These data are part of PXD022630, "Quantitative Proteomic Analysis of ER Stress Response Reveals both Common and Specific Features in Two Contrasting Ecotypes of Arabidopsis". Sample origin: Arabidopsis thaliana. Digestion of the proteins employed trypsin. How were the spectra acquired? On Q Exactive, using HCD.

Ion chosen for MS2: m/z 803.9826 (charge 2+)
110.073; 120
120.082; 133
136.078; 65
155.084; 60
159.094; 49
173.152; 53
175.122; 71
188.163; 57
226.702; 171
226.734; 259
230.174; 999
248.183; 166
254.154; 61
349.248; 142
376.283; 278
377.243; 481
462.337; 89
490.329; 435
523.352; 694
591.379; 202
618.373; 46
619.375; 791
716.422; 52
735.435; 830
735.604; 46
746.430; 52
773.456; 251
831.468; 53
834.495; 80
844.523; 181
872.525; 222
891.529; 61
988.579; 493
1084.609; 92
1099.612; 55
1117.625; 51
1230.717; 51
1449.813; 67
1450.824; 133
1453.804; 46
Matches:
  (tmt)-FLEPGVPDFK(tmt): 0.99
Modified residues: a TMT 6/10/11-plex tag on the N-terminus and a TMT 6/10/11-plex tag on K10
Elemental formula: C72[13C]8H121N13[15N]2O19
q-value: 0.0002
Order not shown by the fragments: P7-D8
Fragment assignments: [(120.08, "imm. F"), (155.08, "int. PG"), (230.17, "whole tag"), (254.15, "int. PGV"), (349.25, "a1"), (376.28, "y1"), (377.24, "b1"), (462.34, "a2"), (490.33, "b2"), (523.35, "y2"), (591.38, "a3"), (619.38, "b3"), (716.42, "b4"), (735.44, "y4"), (773.46, "b5"), (834.50, "y5"), (844.52, "a6"), (872.53, "b6"), (891.53, "y6"), (988.58, "y7"), (1084.61, "b8"), (1099.61, "y8-H2O"), (1117.63, "y8"), (1230.72, "y9")]